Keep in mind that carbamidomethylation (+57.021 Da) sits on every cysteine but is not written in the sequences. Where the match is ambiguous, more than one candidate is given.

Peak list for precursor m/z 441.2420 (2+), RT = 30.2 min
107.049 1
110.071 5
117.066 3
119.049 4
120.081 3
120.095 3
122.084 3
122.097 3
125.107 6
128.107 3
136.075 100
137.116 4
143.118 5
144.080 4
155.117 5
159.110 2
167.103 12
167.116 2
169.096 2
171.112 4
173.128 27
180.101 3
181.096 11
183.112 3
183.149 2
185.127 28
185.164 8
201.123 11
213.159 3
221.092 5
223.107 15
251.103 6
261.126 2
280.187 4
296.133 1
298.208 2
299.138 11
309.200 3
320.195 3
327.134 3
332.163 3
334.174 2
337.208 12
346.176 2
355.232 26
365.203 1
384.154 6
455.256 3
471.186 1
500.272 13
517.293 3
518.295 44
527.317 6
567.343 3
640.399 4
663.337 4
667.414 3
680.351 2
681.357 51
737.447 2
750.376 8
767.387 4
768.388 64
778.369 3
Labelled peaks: 185.127 -> y_1 +R(+10), 298.208 -> y_2 +L, 355.232 -> y_3 +G, 518.295 -> y_4 +Y, 681.357 -> y_5 +Y, 768.388 -> y_6 +S, 201.123 -> b_2 +LS, 167.116 -> y_1-H2O, 750.376 -> y_6-H2O, 183.112 -> b_2-H2O, 346.176 -> b_3-H2O, 173.128 -> a_2, 143.118 -> internal-GL-CO, 171.112 -> internal-GL, 221.092 -> internal-YG, 223.107 -> internal-SY-CO, 251.103 -> internal-SY, 299.138 -> internal-YY-CO, 327.134 -> internal-YY, 334.174 -> internal-YGL, 384.154 -> internal-YYG, 471.186 -> internal-SYYG, 136.075 -> imm(Y)
Proposed peptide: LSYYGLR(+10)
Posterior probability: 0.99
Other contenders: none in contention
Modified residues: a heavy SILAC label on R7
Mass error: +1.4 ppm
Intensity explained: 71%
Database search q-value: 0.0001
Protein: DNA topoisomerase 2-beta (TOP2B, Q02880)
Protein positions: 1048-1054
Species: Homo sapiens
Observed mass: 880.469 Da

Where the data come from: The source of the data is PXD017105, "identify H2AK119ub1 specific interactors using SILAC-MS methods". In terms of species, the sample is from Homo sapiens. Experimental condition: strain: HEK293T; material: nuclear extract pull-down; extract: mononucleosome pull-down, in-gel digest; bait: H2AK119ub1 mononucleosome and unmodified H2A mononucleosome mixed. Proteins were cut into peptides with trypsin. The spectra come from Q Exactive, and fragmentation was by HCD.